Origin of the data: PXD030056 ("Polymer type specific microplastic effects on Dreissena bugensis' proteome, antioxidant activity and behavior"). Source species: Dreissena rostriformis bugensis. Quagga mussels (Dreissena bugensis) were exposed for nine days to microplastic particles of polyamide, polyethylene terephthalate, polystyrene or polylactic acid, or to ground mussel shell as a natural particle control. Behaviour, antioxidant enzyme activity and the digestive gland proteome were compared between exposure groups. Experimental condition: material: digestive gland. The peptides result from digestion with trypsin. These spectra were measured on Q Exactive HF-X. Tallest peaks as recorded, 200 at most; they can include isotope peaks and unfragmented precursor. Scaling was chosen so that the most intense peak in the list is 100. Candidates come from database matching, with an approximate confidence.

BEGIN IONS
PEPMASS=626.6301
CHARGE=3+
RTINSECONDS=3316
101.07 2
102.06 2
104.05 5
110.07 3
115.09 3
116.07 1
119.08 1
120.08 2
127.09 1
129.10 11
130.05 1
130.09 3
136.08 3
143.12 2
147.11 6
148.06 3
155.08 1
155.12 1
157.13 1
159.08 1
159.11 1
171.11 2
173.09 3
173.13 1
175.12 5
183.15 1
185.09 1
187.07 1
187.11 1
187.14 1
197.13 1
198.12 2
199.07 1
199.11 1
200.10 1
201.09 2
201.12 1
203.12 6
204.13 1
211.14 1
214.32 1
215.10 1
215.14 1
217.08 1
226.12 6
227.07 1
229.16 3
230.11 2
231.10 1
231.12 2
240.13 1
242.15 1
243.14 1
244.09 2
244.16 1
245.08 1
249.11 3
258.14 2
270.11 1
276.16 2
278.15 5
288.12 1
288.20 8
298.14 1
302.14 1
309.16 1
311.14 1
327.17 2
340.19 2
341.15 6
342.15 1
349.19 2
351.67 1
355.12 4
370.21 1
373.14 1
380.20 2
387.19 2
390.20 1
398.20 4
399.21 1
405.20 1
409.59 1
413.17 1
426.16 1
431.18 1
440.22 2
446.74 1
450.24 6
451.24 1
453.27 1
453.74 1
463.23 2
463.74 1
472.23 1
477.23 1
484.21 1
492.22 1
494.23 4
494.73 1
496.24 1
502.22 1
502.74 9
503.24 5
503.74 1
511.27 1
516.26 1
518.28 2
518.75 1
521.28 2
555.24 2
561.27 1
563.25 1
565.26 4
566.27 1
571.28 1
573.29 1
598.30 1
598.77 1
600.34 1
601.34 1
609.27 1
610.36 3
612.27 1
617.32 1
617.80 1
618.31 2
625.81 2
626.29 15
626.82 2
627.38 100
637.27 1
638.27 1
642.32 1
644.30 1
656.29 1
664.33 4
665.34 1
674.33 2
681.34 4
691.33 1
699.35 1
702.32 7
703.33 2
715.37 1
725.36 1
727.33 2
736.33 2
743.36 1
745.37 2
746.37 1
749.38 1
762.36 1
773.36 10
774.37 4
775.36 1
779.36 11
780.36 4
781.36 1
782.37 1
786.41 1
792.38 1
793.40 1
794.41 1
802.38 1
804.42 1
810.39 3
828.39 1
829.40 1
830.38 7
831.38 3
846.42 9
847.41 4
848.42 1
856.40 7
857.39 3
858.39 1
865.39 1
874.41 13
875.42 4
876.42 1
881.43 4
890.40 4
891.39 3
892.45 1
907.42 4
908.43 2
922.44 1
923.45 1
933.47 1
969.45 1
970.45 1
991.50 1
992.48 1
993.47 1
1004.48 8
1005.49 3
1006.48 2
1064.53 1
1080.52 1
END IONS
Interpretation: MVERGEATPQDVDTAMK - near certain, 99%
Calculated monoisotopic mass: 1876.8659 Da | Intensity explained: 38% | Bonds covered: 14 of 16 | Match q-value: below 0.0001 | Neutral mass: 1876.868 Da | Order taken from the database: M1-V2, E3-R4
Explained peaks:
147.11 y1
278.15 y2
349.19 y3
450.24 y4
565.26 y5
664.33 y6
779.36 y7
907.42 y8
1004.48 y9
502.74 y9++
231.12 b2
516.26 b4
573.29 b5
702.32 b6
351.67 b6++
773.36 b7
874.41 b8
129.10 y1-H2O
130.09 y1-NH3
890.40 y8-NH3
494.23 y9-NH3++
644.30 y12-H2O++
856.40 b8-H2O
477.23 b9-H2O++
598.77 b11-H2O++
203.12 a2
674.33 a6
745.37 a7
846.42 a8
270.11 int. DTA-H2O
288.12 int. DTA
302.14 int. EAT
309.16 int. TPQ-H2O
327.17 int. TPQ
341.15 int. PQD
387.19 int. VDTA
398.20 int. ATPQ
431.18 int. DVDT
440.22 int. PQDV
555.24 int. PQDVD
656.29 int. PQDVDT
101.07 Q immonium
102.06 E immonium
104.05 M immonium
342.15 int. PQD M+1
399.21 int. ATPQ M+1
451.24 y4 M+1
494.73 y9-NH3++ M+1
503.24 y9++ M+1
503.74 y9++ M+2
566.27 y5 M+1
665.34 y6 M+1
774.37 b7 M+1
780.36 y7 M+1
857.39 b8-H2O M+1
858.39 b8-H2O M+2
875.42 b8 M+1
876.42 b8 M+2
908.43 y8 M+1
Probably mixed in: EDQAEYLEEK (2+), giving b2 245.08, y2 276.16, b3 373.14, y3 405.20, y4 518.28, y5 681.34, y6 810.39, y7 881.43